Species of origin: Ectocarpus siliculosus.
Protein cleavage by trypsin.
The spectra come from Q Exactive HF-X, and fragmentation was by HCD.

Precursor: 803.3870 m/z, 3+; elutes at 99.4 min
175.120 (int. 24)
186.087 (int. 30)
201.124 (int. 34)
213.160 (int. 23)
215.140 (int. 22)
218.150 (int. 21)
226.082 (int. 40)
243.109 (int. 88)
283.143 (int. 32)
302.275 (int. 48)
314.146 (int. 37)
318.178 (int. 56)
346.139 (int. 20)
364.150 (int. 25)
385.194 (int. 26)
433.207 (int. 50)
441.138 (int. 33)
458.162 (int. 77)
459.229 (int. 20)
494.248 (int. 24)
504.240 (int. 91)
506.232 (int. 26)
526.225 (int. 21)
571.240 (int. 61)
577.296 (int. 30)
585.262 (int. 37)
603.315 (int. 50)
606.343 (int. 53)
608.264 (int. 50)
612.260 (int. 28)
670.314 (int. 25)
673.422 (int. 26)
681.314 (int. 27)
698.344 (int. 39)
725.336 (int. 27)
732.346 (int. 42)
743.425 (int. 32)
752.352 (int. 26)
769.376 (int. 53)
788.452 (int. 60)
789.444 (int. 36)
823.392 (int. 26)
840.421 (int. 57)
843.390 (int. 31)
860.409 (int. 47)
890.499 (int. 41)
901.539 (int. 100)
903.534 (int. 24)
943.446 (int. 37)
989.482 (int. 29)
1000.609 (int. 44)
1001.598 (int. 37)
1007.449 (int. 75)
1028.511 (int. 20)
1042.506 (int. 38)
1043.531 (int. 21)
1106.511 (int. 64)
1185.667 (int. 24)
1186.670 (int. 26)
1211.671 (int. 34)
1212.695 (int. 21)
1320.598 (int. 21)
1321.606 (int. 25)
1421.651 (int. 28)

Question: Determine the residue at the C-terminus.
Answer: That is lysine (K).

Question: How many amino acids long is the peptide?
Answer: The peptide is 23 residues long.

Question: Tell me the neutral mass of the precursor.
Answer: It is 2407.139 Da, since (m/z − 1.00728) × 3 gives that value.

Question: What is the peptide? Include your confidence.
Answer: NQAEAALAAFTDVVM[Oxidation]QEVADGNK [0.99]

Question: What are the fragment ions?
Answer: 318.178 y3 +GNK, 433.207 y4 +D, 504.240 y5 +A, 603.315 y6 +V, 732.346 y7 +E, 860.409 y8 +Q, 1007.449 y9 +M[Oxidation], 1106.511 y10 +V, 1320.598 y12 +DV, 1421.651 y13 +T, 243.109 b2 +NQ, 314.146 b3 +A, 585.262 b6 +EAA, 698.344 b7 +L, 769.376 b8 +A, 840.421 b9 +A, 843.390 y8-NH3, 943.446 y9-CH4SO, 226.082 b2-NH3, 681.314 b7-NH3, 752.352 b8-NH3, 823.392 b9-NH3, 346.139 internal FTD-H2O, 364.150 internal FTD, 1321.606 y12 isotope

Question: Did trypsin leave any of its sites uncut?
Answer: No site was missed.

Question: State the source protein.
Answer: DNA-binding protein HU (Esi_0076_0101, D8LST5), residues 85 to 107.